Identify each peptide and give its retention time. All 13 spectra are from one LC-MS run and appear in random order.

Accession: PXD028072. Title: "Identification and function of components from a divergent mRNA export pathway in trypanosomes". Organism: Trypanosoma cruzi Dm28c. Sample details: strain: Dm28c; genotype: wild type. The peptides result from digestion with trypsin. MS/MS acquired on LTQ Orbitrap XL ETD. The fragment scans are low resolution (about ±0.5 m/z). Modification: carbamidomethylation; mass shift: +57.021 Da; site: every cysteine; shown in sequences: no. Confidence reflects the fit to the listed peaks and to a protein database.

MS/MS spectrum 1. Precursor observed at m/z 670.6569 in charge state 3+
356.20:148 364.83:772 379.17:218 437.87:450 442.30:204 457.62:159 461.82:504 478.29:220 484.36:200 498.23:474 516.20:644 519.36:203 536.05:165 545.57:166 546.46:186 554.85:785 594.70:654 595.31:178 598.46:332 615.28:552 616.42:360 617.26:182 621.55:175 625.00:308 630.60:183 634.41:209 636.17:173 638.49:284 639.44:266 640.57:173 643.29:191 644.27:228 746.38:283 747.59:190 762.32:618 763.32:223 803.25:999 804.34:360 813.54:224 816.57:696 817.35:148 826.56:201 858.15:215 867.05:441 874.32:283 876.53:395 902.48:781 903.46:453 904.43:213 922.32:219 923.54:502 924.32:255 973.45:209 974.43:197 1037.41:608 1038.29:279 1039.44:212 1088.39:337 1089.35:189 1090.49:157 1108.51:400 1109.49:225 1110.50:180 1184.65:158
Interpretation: LDRPYTGVADCFVHTMK 99%
Labelled peaks: 379.17 y3 +TMK; 516.20 y4 +H; 615.28 y5 +V; 762.32 y6 +F; 922.32 y7 +C; 461.82 y7^2; 1037.41 y8 +D; 519.36 y8^2; 1108.51 y9 +A; 554.85 y9^2; 813.54 y14^2; 594.70 y15^3 +R; 746.38 b6; 803.25 b7 +G; 902.48 b8 +V; 973.45 b9 +A; 1088.39 b10 +D; 625.00 b11^2 +C; 816.57 b14^2 +FVH; 867.05 b15^2 +T; 478.29 b9-H2O^2; 923.54 b16-H2O^2; 763.32 y6 13C; 804.34 b7 13C; 903.46 b8 13C; 1038.29 y8 13C; 1089.35 b10 13C; 1109.49 y9 13C
tR = 46.9 min

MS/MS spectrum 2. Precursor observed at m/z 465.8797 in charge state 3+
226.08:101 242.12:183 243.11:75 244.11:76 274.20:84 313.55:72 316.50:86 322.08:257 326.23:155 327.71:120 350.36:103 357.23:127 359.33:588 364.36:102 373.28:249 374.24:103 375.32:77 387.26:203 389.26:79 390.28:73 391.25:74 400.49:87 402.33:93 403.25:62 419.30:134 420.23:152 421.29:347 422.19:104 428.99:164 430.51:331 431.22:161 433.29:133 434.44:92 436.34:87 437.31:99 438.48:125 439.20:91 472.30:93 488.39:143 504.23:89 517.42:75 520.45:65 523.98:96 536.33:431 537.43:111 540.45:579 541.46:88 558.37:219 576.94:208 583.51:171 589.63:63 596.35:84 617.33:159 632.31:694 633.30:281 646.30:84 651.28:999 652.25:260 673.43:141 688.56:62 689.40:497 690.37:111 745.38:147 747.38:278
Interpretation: DKIDCIDDVM[+15.9949]R 99%
Labelled peaks: 322.08 y2 +M[+15.9949]R; 421.29 y3 +V; 536.33 y4 +D; 651.28 y5 +D; 326.23 y5^2; 520.45 y8^2 +DCI; 576.94 y9^2 +I; 244.11 b2 +DK; 357.23 b3 +I; 472.30 b4 +D; 632.31 b5 +C; 745.38 b6 +I; 373.28 b6^2; 430.51 b7^2 +D; 488.39 b8^2 +D; 422.19 y3 13C; 537.43 y4 13C; 633.30 b5 13C; 652.25 y5 13C
tR = 36.3 min

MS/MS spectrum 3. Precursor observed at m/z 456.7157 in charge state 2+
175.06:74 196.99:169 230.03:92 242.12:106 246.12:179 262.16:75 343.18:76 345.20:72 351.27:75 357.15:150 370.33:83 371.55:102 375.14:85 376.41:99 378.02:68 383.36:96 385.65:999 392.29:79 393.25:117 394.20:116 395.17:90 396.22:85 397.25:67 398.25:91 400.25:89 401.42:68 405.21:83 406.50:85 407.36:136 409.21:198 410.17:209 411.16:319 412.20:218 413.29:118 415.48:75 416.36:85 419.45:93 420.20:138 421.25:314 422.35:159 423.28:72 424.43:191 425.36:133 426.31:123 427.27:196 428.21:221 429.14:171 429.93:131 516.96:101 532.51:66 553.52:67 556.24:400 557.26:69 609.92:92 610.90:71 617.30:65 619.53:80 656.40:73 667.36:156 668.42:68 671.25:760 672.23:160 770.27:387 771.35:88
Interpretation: AAVDFM[+15.9949]SR 99%
Labelled peaks: 175.06 y1 +R; 262.16 y2 +S; 409.21 y3 +M[+15.9949]; 556.24 y4 +F; 671.25 y5 +D; 770.27 y6 +V; 385.65 y6^2; 421.25 y7^2 +A; 242.12 b3 +AAV; 357.15 b4 +D; 557.26 y4 13C; 672.23 y5 13C; 771.35 y6 13C
tR = 33.4 min

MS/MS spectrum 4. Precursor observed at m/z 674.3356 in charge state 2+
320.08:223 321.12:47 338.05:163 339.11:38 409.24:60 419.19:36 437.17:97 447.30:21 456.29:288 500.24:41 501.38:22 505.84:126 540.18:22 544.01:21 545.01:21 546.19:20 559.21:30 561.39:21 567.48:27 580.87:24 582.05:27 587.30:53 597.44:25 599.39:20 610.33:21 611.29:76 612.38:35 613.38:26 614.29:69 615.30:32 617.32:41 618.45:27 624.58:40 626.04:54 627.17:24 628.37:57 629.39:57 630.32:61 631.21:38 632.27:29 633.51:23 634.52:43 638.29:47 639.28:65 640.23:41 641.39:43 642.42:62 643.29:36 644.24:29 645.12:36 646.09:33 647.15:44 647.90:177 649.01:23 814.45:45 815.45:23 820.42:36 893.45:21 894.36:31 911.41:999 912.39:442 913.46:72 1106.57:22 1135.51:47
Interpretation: SSYVPSLNTSHR 99%
Labelled peaks: 500.24 y4; 614.29 y5 +N; 814.45 y7 +SL; 911.41 y8 +P; 456.29 y8^2; 505.84 y9^2 +V; 338.05 b3 +SSY; 437.17 b4 +V; 893.45 y8-H2O; 320.08 b3-H2O; 419.19 b4-H2O; 409.24 a4; 820.42 a8; 615.30 y5 13C; 815.45 y7 13C; 912.39 y8 13C
tR = 35.0 min

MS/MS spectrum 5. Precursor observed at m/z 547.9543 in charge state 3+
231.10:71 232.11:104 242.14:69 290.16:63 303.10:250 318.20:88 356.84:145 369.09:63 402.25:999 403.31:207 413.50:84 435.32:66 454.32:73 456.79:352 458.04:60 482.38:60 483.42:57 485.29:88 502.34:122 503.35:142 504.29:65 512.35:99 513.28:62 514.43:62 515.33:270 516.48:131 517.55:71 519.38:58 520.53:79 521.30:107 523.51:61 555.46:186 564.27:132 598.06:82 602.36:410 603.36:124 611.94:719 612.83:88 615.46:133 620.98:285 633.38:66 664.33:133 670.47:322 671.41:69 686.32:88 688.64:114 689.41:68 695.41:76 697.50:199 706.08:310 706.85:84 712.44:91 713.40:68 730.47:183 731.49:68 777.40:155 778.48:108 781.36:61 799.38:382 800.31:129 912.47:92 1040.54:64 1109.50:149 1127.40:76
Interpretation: TEEYYLLQSLVAGR 99%
Labelled peaks: 232.11 y2 +GR; 303.10 y3 +A; 402.25 y4 +V; 515.33 y5 +L; 602.36 y6 +S; 730.47 y7 +Q; 231.10 b2 +TE; 686.32 b5 +EYY; 799.38 b6 +L; 912.47 b7 +L; 456.79 b7^2; 1040.54 b8 +Q; 1127.40 b9 +S; 564.27 b9^2; 620.98 b10^2 +L; 670.47 b11^2 +V; 706.08 b12^2 +A; 712.44 y7-H2O; 356.84 y7-H2O^2; 781.36 b6-H2O; 1109.50 b9-H2O; 555.46 b9-H2O^2; 611.94 b10-H2O^2; 403.31 y4 13C; 603.36 y6 13C; 731.49 y7 13C; 800.31 b6 13C
tR = 66.5 min

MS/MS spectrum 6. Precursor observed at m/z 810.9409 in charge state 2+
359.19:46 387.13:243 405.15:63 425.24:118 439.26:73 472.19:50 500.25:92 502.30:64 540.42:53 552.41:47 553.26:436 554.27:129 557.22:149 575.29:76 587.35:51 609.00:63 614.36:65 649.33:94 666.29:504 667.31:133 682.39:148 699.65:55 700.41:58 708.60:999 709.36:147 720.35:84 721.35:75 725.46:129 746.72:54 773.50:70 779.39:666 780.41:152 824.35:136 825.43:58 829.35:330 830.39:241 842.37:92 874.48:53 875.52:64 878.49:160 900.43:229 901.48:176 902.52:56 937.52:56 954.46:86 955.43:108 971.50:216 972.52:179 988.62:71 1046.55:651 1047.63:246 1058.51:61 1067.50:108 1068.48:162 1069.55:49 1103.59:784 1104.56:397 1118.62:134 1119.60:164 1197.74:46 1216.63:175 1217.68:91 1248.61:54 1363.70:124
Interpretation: EQFLGPAVLLQSYR 99%
Labelled peaks: 425.24 y3 +SYR; 553.26 y4 +Q; 666.29 y5 +L; 779.39 y6 +L; 878.49 y7 +V; 1046.55 y9 +PA; 1103.59 y10 +G; 552.41 y10^2; 1216.63 y11 +L; 609.00 y11^2; 1363.70 y12 +F; 682.39 y12^2; 405.15 b3 +EQF; 575.29 b5 +LG; 842.37 b8 +PAV; 955.43 b9 +L; 1068.48 b10 +L; 649.33 y5-NH3; 387.13 b3-H2O; 500.25 b4-H2O; 557.22 b5-H2O; 824.35 b8-H2O; 937.52 b9-H2O; 554.27 y4 13C; 667.31 y5 13C; 780.41 y6 13C; 1047.63 y9 13C; 1069.55 b10 13C; 1104.56 y10 13C; 1217.68 y11 13C
tR = 65.5 min

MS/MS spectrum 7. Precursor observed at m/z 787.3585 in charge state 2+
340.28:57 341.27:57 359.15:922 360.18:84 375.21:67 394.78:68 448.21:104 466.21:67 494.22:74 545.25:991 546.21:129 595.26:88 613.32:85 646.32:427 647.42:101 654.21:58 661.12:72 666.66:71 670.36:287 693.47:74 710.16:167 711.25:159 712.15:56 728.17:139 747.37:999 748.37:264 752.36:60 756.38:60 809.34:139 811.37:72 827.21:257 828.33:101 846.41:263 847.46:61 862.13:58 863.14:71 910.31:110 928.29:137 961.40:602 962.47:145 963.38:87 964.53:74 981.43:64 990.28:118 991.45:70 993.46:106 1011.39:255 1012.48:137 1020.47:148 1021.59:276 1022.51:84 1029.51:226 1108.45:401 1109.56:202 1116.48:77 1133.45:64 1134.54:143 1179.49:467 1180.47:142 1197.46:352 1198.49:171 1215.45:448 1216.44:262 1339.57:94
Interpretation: SFCAFDVTTWPSR 99%
Labelled peaks: 359.15 y3 +PSR; 545.25 y4 +W; 646.32 y5 +T; 747.37 y6 +T; 846.41 y7 +V; 961.40 y8 +D; 1108.45 y9 +F; 1179.49 y10 +A; 1339.57 y11 +C; 670.36 y11^2; 466.21 b4; 613.32 b5 +F; 728.17 b6 +D; 827.21 b7 +V; 928.29 b8 +T; 1029.51 b9 +T; 1215.45 b10 +W; 341.27 y3-H2O; 448.21 b4-H2O; 595.26 b5-H2O; 710.16 b6-H2O; 809.34 b7-H2O; 910.31 b8-H2O; 1011.39 b9-H2O; 1197.46 b10-H2O; 360.18 y3 13C; 546.21 y4 13C; 647.42 y5 13C; 748.37 y6 13C; 828.33 b7 13C; 847.46 y7 13C; 962.47 y8 13C; 1012.48 b9-H2O 13C; 1109.56 y9 13C; 1180.47 y10 13C; 1198.49 b10-H2O 13C; 1216.44 b10 13C
tR = 61.2 min

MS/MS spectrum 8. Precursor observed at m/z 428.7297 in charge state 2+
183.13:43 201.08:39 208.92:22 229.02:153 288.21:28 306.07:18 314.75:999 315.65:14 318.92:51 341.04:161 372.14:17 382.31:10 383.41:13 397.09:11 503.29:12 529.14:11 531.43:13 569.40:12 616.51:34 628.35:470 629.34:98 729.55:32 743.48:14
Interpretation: LDPNELR 98%
Labelled peaks: 288.21 y2 +LR; 628.35 y5 +PNE; 314.75 y5^2; 229.02 b2 +LD; 201.08 a2; 629.34 y5 13C
tR = 36.4 min

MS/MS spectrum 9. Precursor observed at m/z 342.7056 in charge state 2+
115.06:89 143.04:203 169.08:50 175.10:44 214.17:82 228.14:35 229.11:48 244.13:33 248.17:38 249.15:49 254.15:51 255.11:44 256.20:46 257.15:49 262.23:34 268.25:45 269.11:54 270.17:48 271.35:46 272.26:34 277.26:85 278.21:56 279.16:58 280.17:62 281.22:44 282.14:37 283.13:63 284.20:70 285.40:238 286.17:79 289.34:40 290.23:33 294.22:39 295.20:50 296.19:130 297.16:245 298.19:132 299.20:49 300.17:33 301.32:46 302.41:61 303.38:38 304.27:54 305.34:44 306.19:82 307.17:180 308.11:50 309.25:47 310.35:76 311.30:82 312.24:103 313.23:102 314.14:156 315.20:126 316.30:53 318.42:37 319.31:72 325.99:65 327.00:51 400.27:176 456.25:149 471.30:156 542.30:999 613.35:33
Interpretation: AAAAPVGK 98%
Labelled peaks: 400.27 y4; 471.30 y5 +A; 542.30 y6 +A; 613.35 y7 +A; 307.17 y7^2; 143.04 b2 +AA; 214.17 b3 +A; 115.06 a2
tR = 21.4 min

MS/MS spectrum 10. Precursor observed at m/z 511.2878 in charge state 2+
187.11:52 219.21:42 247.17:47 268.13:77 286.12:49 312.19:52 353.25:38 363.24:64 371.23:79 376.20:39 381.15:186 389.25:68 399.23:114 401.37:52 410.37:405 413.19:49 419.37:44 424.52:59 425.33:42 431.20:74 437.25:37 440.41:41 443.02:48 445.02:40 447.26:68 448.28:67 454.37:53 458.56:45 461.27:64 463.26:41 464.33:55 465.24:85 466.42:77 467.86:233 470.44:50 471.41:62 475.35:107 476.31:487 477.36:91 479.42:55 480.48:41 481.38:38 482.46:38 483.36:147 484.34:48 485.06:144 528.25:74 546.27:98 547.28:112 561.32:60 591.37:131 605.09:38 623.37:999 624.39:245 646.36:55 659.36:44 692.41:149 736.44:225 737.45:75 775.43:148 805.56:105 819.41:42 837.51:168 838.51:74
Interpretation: SPTLFSTLR 99%
Labelled peaks: 389.25 y3 +TLR; 476.31 y4 +S; 623.37 y5 +F; 736.44 y6 +L; 837.51 y7 +T; 467.86 y8^2 +P; 286.12 b3 +SPT; 399.23 b4 +L; 546.27 b5 +F; 410.37 y7-H2O^2; 268.13 b3-H2O; 381.15 b4-H2O; 528.25 b5-H2O; 477.36 y4 13C; 624.39 y5 13C; 737.45 y6 13C; 838.51 y7 13C
tR = 50.0 min

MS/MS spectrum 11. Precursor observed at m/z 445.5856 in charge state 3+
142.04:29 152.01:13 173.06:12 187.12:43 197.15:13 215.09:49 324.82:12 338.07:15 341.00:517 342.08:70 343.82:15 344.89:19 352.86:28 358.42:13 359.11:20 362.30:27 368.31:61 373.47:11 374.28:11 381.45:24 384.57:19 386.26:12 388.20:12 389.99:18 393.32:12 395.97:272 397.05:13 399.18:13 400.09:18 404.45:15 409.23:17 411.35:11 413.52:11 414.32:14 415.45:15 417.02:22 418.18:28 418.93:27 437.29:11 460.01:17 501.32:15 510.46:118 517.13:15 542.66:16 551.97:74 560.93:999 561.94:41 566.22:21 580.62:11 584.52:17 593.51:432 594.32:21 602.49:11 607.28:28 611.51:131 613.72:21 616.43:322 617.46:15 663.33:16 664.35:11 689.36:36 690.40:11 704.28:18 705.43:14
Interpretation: LTTTRPVEVYR 99%
Labelled peaks: 566.22 y4; 510.46 y8^2; 341.00 y8^3; 560.93 y9^2 +T; 611.51 y10^2 +T; 215.09 b2 +LT; 417.02 b4 +TT; 187.12 a2
tR = 33.1 min

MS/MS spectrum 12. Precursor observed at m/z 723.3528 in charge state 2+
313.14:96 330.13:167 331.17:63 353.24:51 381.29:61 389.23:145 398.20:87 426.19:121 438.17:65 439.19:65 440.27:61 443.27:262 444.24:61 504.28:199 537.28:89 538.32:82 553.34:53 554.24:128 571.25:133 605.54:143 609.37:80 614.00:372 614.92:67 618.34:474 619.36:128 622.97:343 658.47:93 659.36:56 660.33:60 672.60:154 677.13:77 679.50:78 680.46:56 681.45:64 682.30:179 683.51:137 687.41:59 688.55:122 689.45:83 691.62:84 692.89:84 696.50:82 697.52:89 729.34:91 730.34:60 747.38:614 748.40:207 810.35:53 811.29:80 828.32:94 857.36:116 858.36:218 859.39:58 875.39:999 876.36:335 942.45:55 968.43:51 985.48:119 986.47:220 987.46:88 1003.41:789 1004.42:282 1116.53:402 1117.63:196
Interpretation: SNQLQQENDTLR 99%
Labelled peaks: 389.23 y3 +TLR; 504.28 y4 +D; 618.34 y5 +N; 747.38 y6 +E; 875.39 y7 +Q; 438.17 y7^2; 1003.41 y8 +Q; 1116.53 y9 +L; 622.97 y10^2 +Q; 330.13 b3 +SNQ; 443.27 b4 +L; 571.25 b5 +Q; 828.32 b7 +QE; 942.45 b8 +N; 729.34 y6-H2O; 857.36 y7-H2O; 858.36 y7-NH3; 985.48 y8-H2O; 986.47 y8-NH3; 614.00 y10-H2O^2; 313.14 b3-NH3; 426.19 b4-NH3; 553.34 b5-H2O; 554.24 b5-NH3; 681.45 b6-H2O; 682.30 b6-NH3; 810.35 b7-H2O; 811.29 b7-NH3; 444.24 b4 13C; 619.36 y5 13C; 748.40 y6 13C; 859.39 y7-NH3 13C; 876.36 y7 13C; 987.46 y8-NH3 13C; 1004.42 y8 13C; 1117.63 y9 13C
tR = 32.3 min

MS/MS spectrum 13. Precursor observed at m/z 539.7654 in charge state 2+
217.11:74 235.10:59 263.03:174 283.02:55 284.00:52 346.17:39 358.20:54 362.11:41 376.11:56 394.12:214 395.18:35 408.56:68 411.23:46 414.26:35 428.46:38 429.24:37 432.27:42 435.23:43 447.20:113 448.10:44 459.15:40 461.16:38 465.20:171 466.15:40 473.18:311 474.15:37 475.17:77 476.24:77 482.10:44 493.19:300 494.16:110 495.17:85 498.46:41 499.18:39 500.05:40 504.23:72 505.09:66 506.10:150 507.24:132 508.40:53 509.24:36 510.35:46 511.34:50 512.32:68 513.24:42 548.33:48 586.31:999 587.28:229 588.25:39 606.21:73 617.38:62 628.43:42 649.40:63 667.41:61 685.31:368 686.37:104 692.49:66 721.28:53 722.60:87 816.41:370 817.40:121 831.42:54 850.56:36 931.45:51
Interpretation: FDMVIDNPK 99%
Labelled peaks: 358.20 y3 +NPK; 473.18 y4 +D; 586.31 y5 +I; 685.31 y6 +V; 816.41 y7 +M; 931.45 y8 +D; 263.03 b2 +FD; 394.12 b3 +M; 493.19 b4 +V; 606.21 b5 +I; 721.28 b6 +D; 667.41 y6-H2O; 376.11 b3-H2O; 475.17 b4-H2O; 235.10 a2; 465.20 a4; 395.18 b3 13C; 474.15 y4 13C; 494.16 b4 13C; 587.28 y5 13C; 686.37 y6 13C; 817.40 y7 13C
tR = 47.0 min